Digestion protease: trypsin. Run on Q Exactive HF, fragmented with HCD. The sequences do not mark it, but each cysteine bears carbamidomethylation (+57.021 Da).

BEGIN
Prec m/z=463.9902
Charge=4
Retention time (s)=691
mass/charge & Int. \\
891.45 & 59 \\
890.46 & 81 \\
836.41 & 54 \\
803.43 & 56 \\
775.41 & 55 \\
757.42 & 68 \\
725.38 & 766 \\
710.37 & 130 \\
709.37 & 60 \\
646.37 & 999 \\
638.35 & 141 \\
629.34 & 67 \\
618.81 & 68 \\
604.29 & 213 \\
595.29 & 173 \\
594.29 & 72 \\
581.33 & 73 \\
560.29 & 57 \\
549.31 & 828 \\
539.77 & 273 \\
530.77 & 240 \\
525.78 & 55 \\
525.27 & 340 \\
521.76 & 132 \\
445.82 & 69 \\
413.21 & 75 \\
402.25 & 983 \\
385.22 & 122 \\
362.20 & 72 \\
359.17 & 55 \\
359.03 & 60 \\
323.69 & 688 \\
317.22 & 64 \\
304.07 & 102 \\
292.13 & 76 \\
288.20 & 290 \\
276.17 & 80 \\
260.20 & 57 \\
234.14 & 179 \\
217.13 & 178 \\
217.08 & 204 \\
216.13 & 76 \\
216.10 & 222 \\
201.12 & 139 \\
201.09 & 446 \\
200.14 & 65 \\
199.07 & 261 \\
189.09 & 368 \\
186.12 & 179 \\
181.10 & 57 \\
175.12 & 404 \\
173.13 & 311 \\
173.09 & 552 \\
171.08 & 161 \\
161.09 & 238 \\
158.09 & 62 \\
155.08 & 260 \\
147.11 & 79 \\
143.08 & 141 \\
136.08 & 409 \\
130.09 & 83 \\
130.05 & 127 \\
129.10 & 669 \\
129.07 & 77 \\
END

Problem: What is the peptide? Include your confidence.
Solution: STSKKGVSSESEPFNLR
Probability correct: 0.99

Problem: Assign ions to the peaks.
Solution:
175.12  y1
288.20  y2
402.25  y3
549.31  y4
646.37  y5
323.69  y5++
775.41  y6
189.09  b2
539.77  b11++
604.29  b12++
560.29  b16+++
158.09  y1-NH3
385.22  y3-NH3
629.34  y5-NH3
171.08  b2-H2O
757.42  b8-H2O
530.77  b11-H2O++
595.29  b12-H2O++
161.09  a2
186.12  internal-KG
199.07  internal-SE-H2O
216.13  internal-SK
217.08  internal-SE
359.17  internal-PFN

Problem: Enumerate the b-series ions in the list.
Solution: b2, b11, b12 and b16.

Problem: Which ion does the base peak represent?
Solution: The identity of the m/z 646.37 peak is y5: the last 5 residues (PFNLR), charge 1+.

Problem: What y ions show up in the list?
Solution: y1, y2, y3, y4, y5 and y6.

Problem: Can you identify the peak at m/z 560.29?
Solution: Peak at m/z 560.29, assigned b16+++: the first 16 residues (STSKKGVSSESEPFNL), charge 3+.